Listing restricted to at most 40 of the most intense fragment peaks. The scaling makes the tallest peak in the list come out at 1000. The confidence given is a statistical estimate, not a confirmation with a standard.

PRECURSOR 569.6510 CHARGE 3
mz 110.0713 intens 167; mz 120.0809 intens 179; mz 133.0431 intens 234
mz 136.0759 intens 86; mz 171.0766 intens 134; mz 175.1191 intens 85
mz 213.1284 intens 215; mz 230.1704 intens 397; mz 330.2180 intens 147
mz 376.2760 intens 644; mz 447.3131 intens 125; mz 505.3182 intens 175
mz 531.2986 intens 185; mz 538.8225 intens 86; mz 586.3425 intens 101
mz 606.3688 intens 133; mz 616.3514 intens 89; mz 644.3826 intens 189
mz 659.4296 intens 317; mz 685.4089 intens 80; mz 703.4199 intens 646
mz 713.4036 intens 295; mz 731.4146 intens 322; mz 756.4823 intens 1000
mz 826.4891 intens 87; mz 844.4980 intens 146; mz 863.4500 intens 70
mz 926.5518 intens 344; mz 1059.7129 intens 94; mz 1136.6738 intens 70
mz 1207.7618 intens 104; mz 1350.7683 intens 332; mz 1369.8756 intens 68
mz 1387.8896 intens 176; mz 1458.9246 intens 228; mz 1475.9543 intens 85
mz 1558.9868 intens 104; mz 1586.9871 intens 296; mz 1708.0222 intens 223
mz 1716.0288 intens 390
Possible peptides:
1. [+229.1629]-TEAISLC[+57.0215]PTEK[+229.1629], 99%
Elemental formula: C68[13C]8H129N15[15N]2O24S; Calculated monoisotopic mass: 1705.9326 Da; Mass error: -0.8 ppm; Bonds covered: 8 of 10; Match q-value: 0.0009; Organism: Homo sapiens; Measured neutral mass: 1705.931 Da; Cleavage: one end was not made by the enzyme
Annotated peaks:
mz 110.0713 intens 167 none; mz 120.0809 intens 179 none; mz 133.0431 intens 234 C(cam) immonium
mz 136.0759 intens 86 none; mz 171.0766 intens 134 none; mz 175.1191 intens 85 none
mz 213.1284 intens 215 none; mz 230.1704 intens 397 whole tag; mz 330.2180 intens 147 none
mz 376.2760 intens 644 y1; mz 447.3131 intens 125 none; mz 505.3182 intens 175 y2
mz 531.2986 intens 185 b3; mz 538.8225 intens 86 none; mz 586.3425 intens 101 none
mz 606.3688 intens 133 y3; mz 616.3514 intens 89 none; mz 644.3826 intens 189 b4
mz 659.4296 intens 317 none; mz 685.4089 intens 80 y4-H2O; mz 703.4199 intens 646 y4
mz 713.4036 intens 295 b5-H2O; mz 731.4146 intens 322 b5; mz 756.4823 intens 1000 none
mz 826.4891 intens 87 b6-H2O; mz 844.4980 intens 146 b6; mz 863.4500 intens 70 y5
mz 926.5518 intens 344 none; mz 1059.7129 intens 94 none; mz 1136.6738 intens 70 none
mz 1207.7618 intens 104 none; mz 1350.7683 intens 332 none; mz 1369.8756 intens 68 none
mz 1387.8896 intens 176 none; mz 1458.9246 intens 228 none; mz 1475.9543 intens 85 none
mz 1558.9868 intens 104 none; mz 1586.9871 intens 296 none; mz 1708.0222 intens 223 none
mz 1716.0288 intens 390 none

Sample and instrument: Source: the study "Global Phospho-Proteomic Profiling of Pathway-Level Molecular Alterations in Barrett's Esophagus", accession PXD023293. The specimen is from Homo sapiens. Conditions of this sample: material: esophageal biopsy; multiplexed: Barrett's esophagus, paired adjacent normal and non-Barrett's control biopsies. The enzyme used for digestion was trypsin. MS instrument: Q Exactive HF-X. The peak lists were processed by MaxQuant, which moves fragments of known charge to their 1+ m/z.